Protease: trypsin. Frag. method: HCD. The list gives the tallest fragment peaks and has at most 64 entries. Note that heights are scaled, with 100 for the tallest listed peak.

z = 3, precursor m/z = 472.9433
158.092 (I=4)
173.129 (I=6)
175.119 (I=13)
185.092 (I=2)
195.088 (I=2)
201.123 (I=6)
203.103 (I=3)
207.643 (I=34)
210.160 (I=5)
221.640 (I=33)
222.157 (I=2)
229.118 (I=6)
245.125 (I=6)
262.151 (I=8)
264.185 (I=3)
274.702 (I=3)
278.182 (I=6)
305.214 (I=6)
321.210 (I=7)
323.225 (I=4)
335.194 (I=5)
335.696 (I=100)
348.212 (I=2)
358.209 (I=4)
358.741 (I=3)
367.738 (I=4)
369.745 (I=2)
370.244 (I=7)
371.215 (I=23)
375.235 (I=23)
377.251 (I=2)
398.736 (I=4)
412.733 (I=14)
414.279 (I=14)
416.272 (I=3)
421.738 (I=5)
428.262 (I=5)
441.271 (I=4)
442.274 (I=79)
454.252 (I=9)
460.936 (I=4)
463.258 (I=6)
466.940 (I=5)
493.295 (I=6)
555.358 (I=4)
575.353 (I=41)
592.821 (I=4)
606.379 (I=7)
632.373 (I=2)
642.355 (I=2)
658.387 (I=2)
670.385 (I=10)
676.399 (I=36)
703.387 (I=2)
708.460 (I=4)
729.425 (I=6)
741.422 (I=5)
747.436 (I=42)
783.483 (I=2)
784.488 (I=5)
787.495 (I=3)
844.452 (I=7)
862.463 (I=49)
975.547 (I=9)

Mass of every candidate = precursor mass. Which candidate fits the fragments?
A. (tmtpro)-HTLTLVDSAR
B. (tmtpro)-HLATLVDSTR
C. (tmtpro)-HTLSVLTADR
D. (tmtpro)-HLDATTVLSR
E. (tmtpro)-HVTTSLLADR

D
Looking at matched b and y ions, we get 4 for A, 7 for B, 4 for C, 17 for D and 4 for E.

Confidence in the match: 99%
Peak labels: y1-NH3 at 158.092 | internal TV-CO at 173.129 | y1 at 175.119 | internal TT-H2O at 185.092 | internal TV at 201.123 | internal TT at 203.103 | b1(2+) at 221.640 | internal LD at 229.118 | y2-NH3 at 245.125 | y2 at 262.151 | b2(2+) at 278.182 | whole tag at 305.214 | b3(2+) at 335.696 | y3-NH3 at 358.209 | b4(2+) at 371.215 | y3 at 375.235 | b5-H2O(2+) at 412.733 | a1 at 414.279 | b5(2+) at 421.738 | b1 at 442.274 | b6-H2O(2+) at 463.258 | parent-H2O(3+) at 466.940 | b2 at 555.358 | y5 at 575.353 | y6-H2O at 658.387 | b3 at 670.385 | y6 at 676.399 | y7-H2O at 729.425 | b4 at 741.422 | y7 at 747.436 | y8-H2O at 844.452 | y8 at 862.463 | y9 at 975.547